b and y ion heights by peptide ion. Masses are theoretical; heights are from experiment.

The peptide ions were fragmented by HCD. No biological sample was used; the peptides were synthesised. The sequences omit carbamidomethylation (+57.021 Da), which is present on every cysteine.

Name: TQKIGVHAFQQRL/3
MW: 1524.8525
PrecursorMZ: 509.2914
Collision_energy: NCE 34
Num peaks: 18
132.102 33 y1
230.114 54 b2
288.203 6 y2
382.724 9 b7^2
416.262 14 y3
418.243 10 b8^2
450.246 71 y7^2
499.780 47 y8^2
528.291 61 y9^2
544.320 35 y4
584.833 57 y10^2
648.880 90 y11^2
691.389 89 y5
762.426 100 y6
764.441 10 b7
899.485 47 y7
1055.574 26 y9
1168.659 8 y10

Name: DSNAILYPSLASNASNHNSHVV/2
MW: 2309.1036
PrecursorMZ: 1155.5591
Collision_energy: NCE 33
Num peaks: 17
203.066 3 b2
317.109 22 b3
388.146 100 b4
501.230 50 b5
614.314 20 b6
692.347 11 y6
767.374 10 y15^2
777.378 3 b7
806.390 4 y7
848.906 4 y16^2
893.422 7 y8
964.460 5 y9
1078.502 4 y10
1165.534 10 y11
1236.572 9 y12
1436.688 3 y14
1533.740 23 y15

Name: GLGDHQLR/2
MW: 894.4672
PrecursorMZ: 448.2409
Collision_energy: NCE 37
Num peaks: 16
171.113 28 b2
175.119 58 y1
228.134 6 b3
277.164 57 y4^2
288.203 28 y2
334.677 14 y5^2
361.185 6 b7^2
363.188 31 y6^2
416.262 58 y3
419.730 11 y7^2
480.220 5 b5
553.320 100 y4
608.279 3 b6
668.347 15 y5
725.369 86 y6
838.453 1 y7

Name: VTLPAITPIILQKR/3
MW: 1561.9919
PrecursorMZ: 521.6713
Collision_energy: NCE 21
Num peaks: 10
201.123 9 b2
314.207 1 b3
484.816 1 y8^2
541.358 2 y9^2
576.877 3 y10^2
625.403 100 y11^2
681.945 23 y12^2
732.469 9 y13^2
867.577 3 y7
968.625 1 y8

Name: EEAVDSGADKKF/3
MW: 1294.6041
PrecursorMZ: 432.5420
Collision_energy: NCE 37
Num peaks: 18
166.086 72 y1
211.642 3 y3^2
259.092 25 b2
269.155 3 y4^2
294.181 96 y2
304.674 14 y5^2
330.130 13 b3
333.184 44 y6^2
376.701 85 y7^2
422.276 100 y3
434.214 70 y8^2
483.748 18 y9^2
537.303 47 y4
608.340 29 y5
665.362 80 y6
752.394 76 y7
867.421 97 y8
966.489 6 y9

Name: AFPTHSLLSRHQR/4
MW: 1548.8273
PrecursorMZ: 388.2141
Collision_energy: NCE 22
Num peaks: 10
219.113 7 b2
378.548 10 y9^3
398.730 1 y6^2
412.230 6 y10^3
444.581 100 y11^3
455.272 1 y7^2
493.604 4 y12^3
498.789 8 y8^2
567.318 18 y9^2
617.842 12 y10^2

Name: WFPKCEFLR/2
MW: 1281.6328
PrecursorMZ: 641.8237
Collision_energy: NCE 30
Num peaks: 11
175.119 4 y1
334.155 9 b2
426.723 7 y6^2
435.271 2 y3
475.250 100 y7^2
548.784 17 y8^2
564.314 3 y4
724.345 21 y5
852.440 9 y6
949.492 92 y7
1096.561 2 y8

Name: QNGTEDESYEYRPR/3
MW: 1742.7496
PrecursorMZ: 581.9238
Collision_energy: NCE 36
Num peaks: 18
175.119 14 y1
243.109 3 b2
272.172 34 y2
296.172 48 y4^2
360.693 7 y5^2
428.273 2 y3
442.225 15 y6^2
485.741 54 y7^2
550.262 100 y8^2
591.336 17 y4
607.775 90 y9^2
672.297 65 y10^2
720.379 7 y5
722.821 20 y11^2
751.331 62 y12^2
808.353 22 y13^2
883.442 6 y6
970.474 5 y7

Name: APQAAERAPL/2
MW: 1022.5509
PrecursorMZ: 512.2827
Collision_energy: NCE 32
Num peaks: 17
169.097 16 b2
229.155 20 y2
297.156 15 b3
300.192 2 y3
362.690 5 b7^2
368.193 10 b4
398.209 2 b8^2
439.230 2 b5
456.293 8 y4
476.764 84 y9^2
585.336 18 y5
656.373 46 y6
724.374 7 b7
727.410 100 y7
795.411 7 b8
855.468 57 y8
952.521 3 y9